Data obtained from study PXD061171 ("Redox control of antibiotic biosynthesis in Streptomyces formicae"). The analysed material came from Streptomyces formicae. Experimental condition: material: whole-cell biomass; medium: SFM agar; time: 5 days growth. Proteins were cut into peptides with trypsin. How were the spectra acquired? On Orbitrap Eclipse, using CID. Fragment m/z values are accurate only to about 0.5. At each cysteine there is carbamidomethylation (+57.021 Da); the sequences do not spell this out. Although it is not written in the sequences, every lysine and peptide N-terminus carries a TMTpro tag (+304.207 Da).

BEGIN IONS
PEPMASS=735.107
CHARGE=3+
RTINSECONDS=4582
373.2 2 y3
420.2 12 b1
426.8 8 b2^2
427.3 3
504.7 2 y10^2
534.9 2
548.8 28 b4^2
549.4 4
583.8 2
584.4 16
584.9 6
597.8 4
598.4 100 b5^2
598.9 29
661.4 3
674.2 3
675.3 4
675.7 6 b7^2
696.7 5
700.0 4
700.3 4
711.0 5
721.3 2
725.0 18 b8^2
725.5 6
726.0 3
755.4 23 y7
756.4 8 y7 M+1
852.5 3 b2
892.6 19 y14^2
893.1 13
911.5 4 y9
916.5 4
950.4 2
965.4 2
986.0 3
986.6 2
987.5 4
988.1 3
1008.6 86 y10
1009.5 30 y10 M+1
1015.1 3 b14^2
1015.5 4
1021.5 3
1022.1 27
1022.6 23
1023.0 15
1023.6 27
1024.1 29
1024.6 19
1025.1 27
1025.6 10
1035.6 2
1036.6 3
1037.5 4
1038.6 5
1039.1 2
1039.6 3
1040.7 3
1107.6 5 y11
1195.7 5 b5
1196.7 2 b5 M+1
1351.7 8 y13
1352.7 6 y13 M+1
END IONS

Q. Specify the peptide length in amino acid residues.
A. 15 amino acid residues.

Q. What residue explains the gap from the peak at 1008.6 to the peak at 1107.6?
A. They sit 99.0 apart, and that matches valine (V) (residue mass 99.1).

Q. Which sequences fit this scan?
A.
1) DKPFVPGVPVGEVVR: 99%

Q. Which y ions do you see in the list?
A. y3, y7, y9, y10, y11, y13 and y14.

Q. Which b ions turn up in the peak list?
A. b1, b2, b4, b5, b7, b8 and b14.

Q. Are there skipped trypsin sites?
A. None.

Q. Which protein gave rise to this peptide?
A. Cell shape-determining protein MreC (KY5_2724c, A0A291Q7Z6), residues 227 to 241.